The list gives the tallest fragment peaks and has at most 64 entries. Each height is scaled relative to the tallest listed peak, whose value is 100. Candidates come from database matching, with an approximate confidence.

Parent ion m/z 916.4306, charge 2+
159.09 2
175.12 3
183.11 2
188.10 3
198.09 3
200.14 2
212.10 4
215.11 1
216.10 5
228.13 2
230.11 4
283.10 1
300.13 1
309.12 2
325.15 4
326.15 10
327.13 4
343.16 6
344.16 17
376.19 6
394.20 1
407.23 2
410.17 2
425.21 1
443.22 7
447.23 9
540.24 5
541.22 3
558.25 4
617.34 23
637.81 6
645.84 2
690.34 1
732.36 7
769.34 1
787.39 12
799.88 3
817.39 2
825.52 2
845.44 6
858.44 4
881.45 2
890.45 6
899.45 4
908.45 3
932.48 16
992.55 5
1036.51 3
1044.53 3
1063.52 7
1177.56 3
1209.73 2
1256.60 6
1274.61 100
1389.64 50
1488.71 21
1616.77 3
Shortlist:
* NTQVDPNMSLDGLASNR, secure, 99%
Modifications: none
Elemental formula: C73H122N24O29S
Precursor mass error: -3.5 ppm
Matched intensity: 84%
Neutral mass: 1830.847 Da
Stretches of unproven order: N1-T2, G12-L13, S15-N16
Peak annotations: y(1) = 175.12, a(2) = 188.10, b(2)-18 = 198.09, int QV-28 = 200.14, int PN = 212.10, b(2) = 216.10, int QV = 228.13, int TQ = 230.11, b(3)-18 = 326.15, b(3)-17 = 327.13, int QVD = 343.16, b(3) = 344.16, y(3) = 376.19, b(4)-18 = 425.21, b(4) = 443.22, y(4) = 447.23, b(5)-18 = 540.24, b(5)-17 = 541.22, b(5) = 558.25, y(6) = 617.34, y(12)(2+) = 637.81, y(7) = 732.36, b(7) = 769.34, y(15)-18(2+) = 799.88, y(8) = 845.44, y(9) = 932.48, y(10) = 1063.52, y(11) = 1177.56, y(12)-18 = 1256.60, y(12) = 1274.61, y(13) = 1389.64, y(14) = 1488.71, y(15) = 1616.77

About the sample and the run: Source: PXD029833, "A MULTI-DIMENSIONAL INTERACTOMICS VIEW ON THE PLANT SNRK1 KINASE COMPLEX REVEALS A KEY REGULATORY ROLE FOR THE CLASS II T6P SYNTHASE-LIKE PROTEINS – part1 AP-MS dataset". The origin of the sample is Arabidopsis thaliana. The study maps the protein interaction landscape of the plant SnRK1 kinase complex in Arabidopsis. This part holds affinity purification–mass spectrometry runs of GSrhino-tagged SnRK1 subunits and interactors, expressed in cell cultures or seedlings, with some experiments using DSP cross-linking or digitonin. The proteins had been digested by trypsin.